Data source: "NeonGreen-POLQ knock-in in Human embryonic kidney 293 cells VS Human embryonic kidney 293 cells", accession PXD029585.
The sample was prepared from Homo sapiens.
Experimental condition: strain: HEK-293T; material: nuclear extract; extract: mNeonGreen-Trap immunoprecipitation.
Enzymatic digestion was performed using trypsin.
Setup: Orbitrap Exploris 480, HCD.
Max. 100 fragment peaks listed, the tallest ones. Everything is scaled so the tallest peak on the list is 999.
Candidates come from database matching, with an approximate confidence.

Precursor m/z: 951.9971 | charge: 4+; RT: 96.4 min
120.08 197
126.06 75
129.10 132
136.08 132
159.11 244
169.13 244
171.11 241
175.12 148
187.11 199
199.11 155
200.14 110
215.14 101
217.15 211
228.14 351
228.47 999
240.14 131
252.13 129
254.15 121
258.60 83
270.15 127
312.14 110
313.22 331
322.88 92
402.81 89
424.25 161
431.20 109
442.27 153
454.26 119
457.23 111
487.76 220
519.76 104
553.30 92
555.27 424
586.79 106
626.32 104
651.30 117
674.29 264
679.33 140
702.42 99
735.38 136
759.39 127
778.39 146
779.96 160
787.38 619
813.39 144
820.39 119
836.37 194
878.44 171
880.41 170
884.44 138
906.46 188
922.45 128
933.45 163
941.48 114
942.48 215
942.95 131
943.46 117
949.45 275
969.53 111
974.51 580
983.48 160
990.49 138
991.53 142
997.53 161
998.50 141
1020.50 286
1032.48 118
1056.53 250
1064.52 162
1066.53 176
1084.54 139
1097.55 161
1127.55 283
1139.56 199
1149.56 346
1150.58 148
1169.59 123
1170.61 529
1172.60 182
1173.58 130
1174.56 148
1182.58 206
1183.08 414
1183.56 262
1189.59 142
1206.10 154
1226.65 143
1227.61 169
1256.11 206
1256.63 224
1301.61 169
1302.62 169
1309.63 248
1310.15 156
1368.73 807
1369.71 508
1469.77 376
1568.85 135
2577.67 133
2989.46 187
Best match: AM[Oxidation]QAAGQIPATALLPTMTPDGLAVTPTPVPVVGSQMTR [90%]
Modifications: oxidation on M2; Theoretical neutral mass: 3803.9624 Da; Explained intensity: 28%; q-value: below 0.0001; Species: Homo sapiens
Labelled peaks: 1368.73 y13 | 787.38 b8 | 974.51 y9 | 1170.61 y11 | 1469.77 y14 | 1127.55 b12 | 674.29 b7 | 1056.53 b11 | 487.76 y9++ | 175.12 y1 | 778.39 y7 | 1226.65 y24++ | 679.33 y6 | 884.44 b9 | 735.38 y14++ | 1568.85 y15 | 252.13 internal-PAT-H2O | 759.39 a8 | 270.15 internal-PAT | 1169.59 y23-NH3++ | 431.20 internal-PTMT | 553.30 internal-PDGLAV